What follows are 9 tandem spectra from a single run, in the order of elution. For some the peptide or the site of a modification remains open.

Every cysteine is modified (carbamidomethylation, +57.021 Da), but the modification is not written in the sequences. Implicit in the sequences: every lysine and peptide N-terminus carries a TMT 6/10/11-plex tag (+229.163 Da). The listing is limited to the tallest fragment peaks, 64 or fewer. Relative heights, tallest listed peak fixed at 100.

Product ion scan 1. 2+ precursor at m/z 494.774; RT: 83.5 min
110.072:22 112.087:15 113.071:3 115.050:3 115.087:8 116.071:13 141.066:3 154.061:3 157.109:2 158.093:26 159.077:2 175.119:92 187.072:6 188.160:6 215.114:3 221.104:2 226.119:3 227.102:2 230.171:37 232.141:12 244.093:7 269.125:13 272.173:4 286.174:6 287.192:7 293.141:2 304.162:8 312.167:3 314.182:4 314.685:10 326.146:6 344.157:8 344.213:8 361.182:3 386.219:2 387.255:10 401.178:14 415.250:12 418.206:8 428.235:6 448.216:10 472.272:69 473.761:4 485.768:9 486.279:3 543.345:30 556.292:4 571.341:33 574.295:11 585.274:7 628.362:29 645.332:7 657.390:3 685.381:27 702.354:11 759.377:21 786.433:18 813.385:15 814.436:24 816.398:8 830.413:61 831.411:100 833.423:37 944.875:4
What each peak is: 112.087 R-NH3 immonium, 115.050 int(GG), 157.109 y1-H2O, 158.093 y1-NH3, 159.077 int(GE-CO), 175.119 y1, 187.072 int(GE), 230.171 intact tag, 244.093 int(GGE), 287.192 b1, 304.162 y2, 344.157 y3-NH3, 344.213 b2, 361.182 y3, 387.255 a3, 401.178 y4-NH3, 415.250 b3, 418.206 y4, 472.272 b4, 485.768 precursor-H2O 2+, 543.345 a5, 571.341 b5, 574.295 y6, 628.362 b6, 645.332 y7, 657.390 a7, 685.381 b7, 702.354 y8
Potential peptides:
1. GGAGVGGER, probability 0.95
Elemental formula: C37[13C]4H70N13[15N]O14
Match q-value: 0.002
Source protein: CobW C-terminal domain-containing protein (CHLRE_01g052000v5, A0A2K3E861)
Order not shown by the fragments: none

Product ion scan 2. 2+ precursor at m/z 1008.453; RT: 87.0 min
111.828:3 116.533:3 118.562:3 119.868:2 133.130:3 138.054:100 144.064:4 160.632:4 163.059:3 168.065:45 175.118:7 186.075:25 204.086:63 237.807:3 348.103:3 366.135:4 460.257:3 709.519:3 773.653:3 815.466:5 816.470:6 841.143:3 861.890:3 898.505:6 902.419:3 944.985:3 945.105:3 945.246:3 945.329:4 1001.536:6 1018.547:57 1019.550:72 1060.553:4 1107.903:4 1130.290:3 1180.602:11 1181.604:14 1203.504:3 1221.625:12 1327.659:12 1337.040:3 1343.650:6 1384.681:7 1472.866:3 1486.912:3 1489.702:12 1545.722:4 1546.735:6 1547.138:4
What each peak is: no ion series assigned
Potential peptides: no reliable match

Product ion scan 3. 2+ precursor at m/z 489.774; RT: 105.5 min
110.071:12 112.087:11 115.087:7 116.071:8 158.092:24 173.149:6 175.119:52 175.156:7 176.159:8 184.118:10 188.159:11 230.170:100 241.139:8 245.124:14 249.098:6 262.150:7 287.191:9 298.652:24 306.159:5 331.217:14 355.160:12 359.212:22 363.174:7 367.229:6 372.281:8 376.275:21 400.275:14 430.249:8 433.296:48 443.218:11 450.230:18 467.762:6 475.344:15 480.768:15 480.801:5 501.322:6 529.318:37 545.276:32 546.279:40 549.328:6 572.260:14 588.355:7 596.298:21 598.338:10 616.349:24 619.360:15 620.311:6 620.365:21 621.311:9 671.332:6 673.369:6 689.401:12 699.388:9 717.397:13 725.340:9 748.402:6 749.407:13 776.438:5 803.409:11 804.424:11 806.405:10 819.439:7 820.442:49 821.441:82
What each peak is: 112.087 R-NH3 immonium, 158.092 y1-NH3, 175.119 y1, 230.170 intact tag, 245.124 y2-NH3, 262.150 y2, 287.191 b1, 372.281 a2, 400.275 b2, 450.230 y4, 480.768 precursor-H2O 2+, 501.322 a3, 529.318 b3, 588.355 a4, 598.338 b4-H2O, 616.349 b4, 689.401 a5, 699.388 b5-H2O, 717.397 b5, 776.438 a6, 804.424 b6
Potential peptides:
1. GLESTSR, probability 0.85
Elemental formula: C37[13C]4H72N11[15N]O15
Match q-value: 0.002
Source protein: Uncharacterized protein (CHLRE_12g496100v5, A8JGP1)
Order not shown by the fragments: none
Likely also present: HGGDEAVEHMR/3 at m/z 489.57, with 306.159 y2, 443.218 y3, 572.260 y4, 596.298 b4, 671.332 y5, 725.340 b5

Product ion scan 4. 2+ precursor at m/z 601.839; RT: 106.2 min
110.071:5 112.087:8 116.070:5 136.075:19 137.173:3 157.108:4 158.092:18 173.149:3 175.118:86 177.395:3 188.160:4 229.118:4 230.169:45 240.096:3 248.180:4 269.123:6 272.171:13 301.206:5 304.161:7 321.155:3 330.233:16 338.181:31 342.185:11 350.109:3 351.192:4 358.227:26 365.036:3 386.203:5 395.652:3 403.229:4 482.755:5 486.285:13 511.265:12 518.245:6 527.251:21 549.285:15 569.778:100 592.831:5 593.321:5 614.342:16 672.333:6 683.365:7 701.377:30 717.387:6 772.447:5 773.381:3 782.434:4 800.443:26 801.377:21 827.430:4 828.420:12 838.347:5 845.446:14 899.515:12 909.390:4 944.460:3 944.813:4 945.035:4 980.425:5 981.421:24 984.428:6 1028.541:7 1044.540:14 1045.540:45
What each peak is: 112.087 R-NH3 immonium, 157.108 y1-H2O, 158.092 y1-NH3, 175.118 y1, 230.169 intact tag, 304.161 y2, 330.233 a1, 358.227 b1, 386.203 y3-NH3, 403.229 y3, 486.285 b2, 592.831 precursor-H2O 2+, 593.321 precursor-NH3 2+, 614.342 b3, 683.365 b4-H2O, 701.377 b4, 717.387 y6, 772.447 a5, 782.434 b5-H2O, 800.443 b5, 827.430 y7-H2O, 828.420 y7-NH3, 845.446 y7, 899.515 b6
Potential peptides:
1. QQQSVVER, probability 0.95
Elemental formula: C47[13C]4H88N15[15N]O17
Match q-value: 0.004
Source protein: Uncharacterized protein (CHLRE_03g201600v5, A0A2K3DZC0)
Order not shown by the fragments: none

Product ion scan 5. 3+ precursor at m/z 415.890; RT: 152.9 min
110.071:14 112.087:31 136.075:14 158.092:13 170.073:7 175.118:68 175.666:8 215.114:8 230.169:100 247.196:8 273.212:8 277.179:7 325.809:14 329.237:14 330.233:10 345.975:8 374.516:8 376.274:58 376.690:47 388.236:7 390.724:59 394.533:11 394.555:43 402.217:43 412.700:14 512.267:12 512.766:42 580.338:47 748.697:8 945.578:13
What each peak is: no ion series assigned
Potential peptides: no confident match

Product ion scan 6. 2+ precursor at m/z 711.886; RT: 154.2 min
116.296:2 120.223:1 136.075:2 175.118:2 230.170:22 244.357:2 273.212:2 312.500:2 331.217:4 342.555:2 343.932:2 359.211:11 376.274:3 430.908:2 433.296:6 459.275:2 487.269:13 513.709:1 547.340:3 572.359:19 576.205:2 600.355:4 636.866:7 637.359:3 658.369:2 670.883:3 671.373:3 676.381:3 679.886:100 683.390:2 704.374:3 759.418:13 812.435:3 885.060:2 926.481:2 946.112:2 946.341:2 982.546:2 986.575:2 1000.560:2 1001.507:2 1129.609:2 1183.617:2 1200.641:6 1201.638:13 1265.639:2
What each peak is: 230.170 intact tag, 331.217 a1, 359.211 b1, 376.274 y1, 433.296 y2, 459.275 a2, 487.269 b2, 547.340 y3, 572.359 a3, 600.355 b3, 658.369 y4-H2O, 676.381 y4, 679.886 precursor-CH4SO 2+, 683.390 b4-CH4SO, 759.418 y5-CH4SO, 812.435 b5-CH4SO, 926.481 b6-CH4SO, 1000.560 y7-CH4SO
Potential peptides:
1. EQIM[Oxidation]ENGK, probability 0.95
Elemental formula: C54[13C]8H105N13[15N]2O20S
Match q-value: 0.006
Source protein: Dynein gamma chain, flagellar outer arm (ODA2, Q39575)
Order not shown by the fragments: none

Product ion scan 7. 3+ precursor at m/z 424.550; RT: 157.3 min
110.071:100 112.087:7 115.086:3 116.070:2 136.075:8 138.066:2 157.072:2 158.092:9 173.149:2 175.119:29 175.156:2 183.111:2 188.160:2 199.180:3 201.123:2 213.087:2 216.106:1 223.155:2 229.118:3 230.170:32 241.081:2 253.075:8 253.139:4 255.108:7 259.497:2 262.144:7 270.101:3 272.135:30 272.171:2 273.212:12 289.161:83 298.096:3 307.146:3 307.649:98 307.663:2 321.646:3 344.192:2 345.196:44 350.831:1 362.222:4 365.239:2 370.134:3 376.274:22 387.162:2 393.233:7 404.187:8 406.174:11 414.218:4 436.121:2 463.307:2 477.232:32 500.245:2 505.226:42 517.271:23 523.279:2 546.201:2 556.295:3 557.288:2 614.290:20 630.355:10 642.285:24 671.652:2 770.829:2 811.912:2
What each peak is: 110.071 H immonium, 112.087 R-NH3 immonium, 158.092 y1-NH3, 175.119 y1, 201.123 int(LD-CO), 229.118 int(LD), 230.170 intact tag, 270.101 int(CH-CO), 272.135 y2-NH3, 289.161 y2, 298.096 int(CH), 321.646 b3 2+, 345.196 b1, 387.162 y3-NH3, 404.187 y3, 477.232 a2, 500.245 y4-NH3, 505.226 b2, 517.271 y4, 614.290 a3, 630.355 y5, 642.285 b3
Potential peptides:
1. DCHLLDNR, probability 0.98
Elemental formula: C49[13C]4H87N16[15N]O17S
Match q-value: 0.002
Source protein: Uncharacterized protein (CHLRE_12g529700v5, A0A2K3D4Q8)
Order not shown by the fragments: none

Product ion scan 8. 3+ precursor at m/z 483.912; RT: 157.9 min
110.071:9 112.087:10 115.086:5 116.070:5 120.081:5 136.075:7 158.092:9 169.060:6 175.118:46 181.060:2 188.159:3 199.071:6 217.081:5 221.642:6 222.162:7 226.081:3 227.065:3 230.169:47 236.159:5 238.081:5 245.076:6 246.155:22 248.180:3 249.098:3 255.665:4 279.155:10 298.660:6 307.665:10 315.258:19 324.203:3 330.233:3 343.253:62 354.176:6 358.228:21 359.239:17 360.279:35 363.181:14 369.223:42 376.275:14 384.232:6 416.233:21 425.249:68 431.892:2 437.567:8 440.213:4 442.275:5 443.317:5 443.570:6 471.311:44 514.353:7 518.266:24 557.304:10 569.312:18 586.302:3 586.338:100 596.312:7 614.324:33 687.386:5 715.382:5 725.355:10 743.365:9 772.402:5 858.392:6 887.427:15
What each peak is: no ion series assigned
Potential peptides: no peptide assigned

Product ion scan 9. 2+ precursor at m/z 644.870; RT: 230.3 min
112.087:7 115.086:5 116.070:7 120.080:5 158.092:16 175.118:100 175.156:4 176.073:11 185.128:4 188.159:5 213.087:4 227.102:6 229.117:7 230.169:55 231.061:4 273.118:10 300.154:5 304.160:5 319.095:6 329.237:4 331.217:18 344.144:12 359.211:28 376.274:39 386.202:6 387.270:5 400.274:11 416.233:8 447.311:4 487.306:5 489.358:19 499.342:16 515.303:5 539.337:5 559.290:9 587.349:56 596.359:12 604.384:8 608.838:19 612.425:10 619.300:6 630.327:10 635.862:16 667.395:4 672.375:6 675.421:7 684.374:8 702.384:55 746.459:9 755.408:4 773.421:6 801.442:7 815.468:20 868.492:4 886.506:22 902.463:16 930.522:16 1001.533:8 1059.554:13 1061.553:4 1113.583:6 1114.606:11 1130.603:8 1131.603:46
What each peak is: 112.087 R-NH3 immonium, 158.092 y1-NH3, 175.118 y1, 230.169 intact tag, 331.217 a1, 359.211 b1, 387.270 y3, 559.290 b3, 635.862 precursor-H2O 2+, 672.375 b4, 755.408 b5-H2O, 773.421 b5, 902.463 b6, 930.522 y8, 1001.533 b7, 1114.606 b8
Potential peptides:
1. EAELTEVLR, probability 0.90
Elemental formula: C53[13C]4H98N13[15N]O19
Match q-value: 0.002
Source protein: EGF-like domain-containing protein (CHLRE_12g487950v5, A0A2K3D2B6)
Order not shown by the fragments: A2-E3

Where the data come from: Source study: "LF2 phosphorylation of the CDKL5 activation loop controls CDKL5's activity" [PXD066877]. The biological material was derived from Chlamydomonas reinhardtii. Recorded for this sample: method: TMT 6-plex, Q Exactive Plus. Cleaved with trypsin. Fragmentation used: HCD.